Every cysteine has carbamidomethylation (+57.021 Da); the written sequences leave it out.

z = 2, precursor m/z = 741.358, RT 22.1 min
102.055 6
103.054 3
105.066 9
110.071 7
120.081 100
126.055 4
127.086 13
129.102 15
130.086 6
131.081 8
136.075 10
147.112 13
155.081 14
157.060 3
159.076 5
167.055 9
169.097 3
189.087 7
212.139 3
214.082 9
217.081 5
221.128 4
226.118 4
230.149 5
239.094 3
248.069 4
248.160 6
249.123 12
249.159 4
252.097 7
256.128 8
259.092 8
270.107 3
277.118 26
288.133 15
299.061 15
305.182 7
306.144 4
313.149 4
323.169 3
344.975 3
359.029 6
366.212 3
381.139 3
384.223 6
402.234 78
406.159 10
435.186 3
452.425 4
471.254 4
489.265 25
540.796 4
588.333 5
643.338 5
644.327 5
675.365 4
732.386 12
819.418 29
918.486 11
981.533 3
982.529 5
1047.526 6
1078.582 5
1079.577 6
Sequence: GTFEEVSGSVSPGTK
Estimated confidence: confident
Other possibilities: none in contention
Backbone bonds with an ion: 13 of 14; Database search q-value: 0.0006; Cleavage: one end was not made by the enzyme; Order taken from the database: G1-T2
What each peak is: imm E (102.055); imm F (120.081); internal-PG-CO (127.086); y1-H2O (129.102); y1-NH3 (130.086); a2 (131.081); y1 (147.112); internal-PG (155.081); b2 (159.076); internal-TF-CO (221.128); y2-H2O (230.149); y2 (248.160); internal-TF (249.123); internal-PGT (256.128); internal-EE (259.092); internal-FE (277.118); b3-H2O (288.133); y3 (305.182); b3 (306.144); y4-H2O (384.223); y4 (402.234); internal-FEE (406.159); b4 (435.186); y5-H2O (471.254); y5 (489.265); y6 (588.333); y7 (675.365); y8 (732.386); y9 (819.418); y10 (918.486); y11 (1047.526)

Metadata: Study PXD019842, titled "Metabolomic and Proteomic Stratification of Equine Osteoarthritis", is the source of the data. Taxonomy: Equus caballus. The sample: material: synovial fluid; extract: ProteoMiner depleted. The digest was prepared with trypsin. The spectra were recorded on Q Exactive.